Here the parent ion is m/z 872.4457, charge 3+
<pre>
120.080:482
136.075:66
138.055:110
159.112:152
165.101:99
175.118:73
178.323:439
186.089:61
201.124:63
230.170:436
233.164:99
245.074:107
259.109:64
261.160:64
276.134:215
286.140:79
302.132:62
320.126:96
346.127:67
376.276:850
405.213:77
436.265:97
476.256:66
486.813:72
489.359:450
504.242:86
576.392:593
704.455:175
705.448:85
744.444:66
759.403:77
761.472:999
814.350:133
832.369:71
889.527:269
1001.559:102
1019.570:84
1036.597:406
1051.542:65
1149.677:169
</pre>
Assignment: SVDETTQAMAFDGIIFQGQSLK(tmt)
Probability: 0.90
Modifications: a TMT 6/10/11-plex tag on K22
Error: +0.0 ppm
Matched intensity: 80%
Bonds covered: 10 of 21
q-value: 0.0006
Protein's organism: Homo sapiens
Peak labels: 376.276: y1, 489.359: y2, 576.392: y3, 704.455: y4, 761.472: y5, 889.527: y6, 1036.597: y7, 1149.677: y8, 302.132: b3, 832.369: b8, 744.444: y5-NH3, 436.265: y6-H2O²⁺, 1019.570: y7-NH3, 814.350: b8-H2O, 159.112: a2, 186.089: internal QG, 201.124: internal SL, 233.164: internal IF-CO, 261.160: internal IF, 276.134: internal FQ, 286.140: internal DGI, 320.126: internal FDG, 346.127: internal DET, 120.080: imm F, 230.170: cleaved tag

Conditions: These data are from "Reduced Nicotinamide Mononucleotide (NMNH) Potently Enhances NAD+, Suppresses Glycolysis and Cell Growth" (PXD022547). Sample source (organism): Homo sapiens. Experimental condition: material: cultured cells. The digesting enzyme was trypsin. Instrument = Orbitrap Fusion Lumos; fragmentation = HCD.